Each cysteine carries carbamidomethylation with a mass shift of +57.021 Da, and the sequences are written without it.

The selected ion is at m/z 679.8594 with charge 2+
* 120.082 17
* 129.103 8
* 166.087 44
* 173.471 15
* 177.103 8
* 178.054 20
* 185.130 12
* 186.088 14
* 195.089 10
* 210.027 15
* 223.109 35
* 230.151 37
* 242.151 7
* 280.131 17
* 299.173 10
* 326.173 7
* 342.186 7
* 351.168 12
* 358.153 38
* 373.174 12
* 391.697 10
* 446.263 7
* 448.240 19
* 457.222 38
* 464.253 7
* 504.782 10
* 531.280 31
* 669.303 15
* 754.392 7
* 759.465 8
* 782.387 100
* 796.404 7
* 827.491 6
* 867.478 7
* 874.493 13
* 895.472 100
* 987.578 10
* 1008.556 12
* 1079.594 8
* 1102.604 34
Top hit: GHYVPDIILAGGF - 99%
Theoretical neutral mass: 1357.7030 Da; Precursor mass error: +0.9 ppm; Bond coverage: 10 of 12; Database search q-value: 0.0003; Species: Kuenenia stuttgartiensis; Measured neutral mass: 1357.704 Da; Specificity: one end was not made by the enzyme; Order taken from the database: G1-H2, P5-D6
Annotated peaks:
- 120.082: imm F
- 166.087: y1+
- 185.130: int LA
- 186.088: int AGG
- 195.089: b2+
- 223.109: y2+
- 242.151: int LAG
- 280.131: y3+
- 299.173: int LAGG
- 326.173: int PDI
- 351.168: y4+
- 358.153: b3+
- 391.697: b7++
- 448.240: b8++
- 457.222: b4+
- 464.253: y5+
- 504.782: b9++
- 669.303: b6+
- 754.392: a7+
- 782.387: b7+
- 867.478: a8+
- 895.472: b8+
- 1008.556: b9+
- 1079.594: b10+

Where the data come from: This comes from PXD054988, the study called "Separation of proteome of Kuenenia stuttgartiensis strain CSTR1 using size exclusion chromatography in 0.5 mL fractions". Source species: Candidatus Kuenenia stuttgartensis. The sample: run type: fraction series; strain: CSTR1; material: cell extract; extract: size exclusion fraction F4 (0.5 mL); fraction: F4. Proteins were digested with trypsin. The measurements used Orbitrap Fusion as the mass spectrometer and HCD for fragmentation.